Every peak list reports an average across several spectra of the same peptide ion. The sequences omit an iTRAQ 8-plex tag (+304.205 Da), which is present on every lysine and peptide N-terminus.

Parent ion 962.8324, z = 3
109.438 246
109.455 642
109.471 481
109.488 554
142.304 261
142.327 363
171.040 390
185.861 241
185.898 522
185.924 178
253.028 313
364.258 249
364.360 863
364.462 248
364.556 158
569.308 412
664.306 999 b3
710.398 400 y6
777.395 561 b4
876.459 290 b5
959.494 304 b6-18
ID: DEDIVTLVDQFPGQSIDFFGALR
Chance of being right: 0.60

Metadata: Material from Arabidopsis thaliana was analysed. Fragmentation | HCD.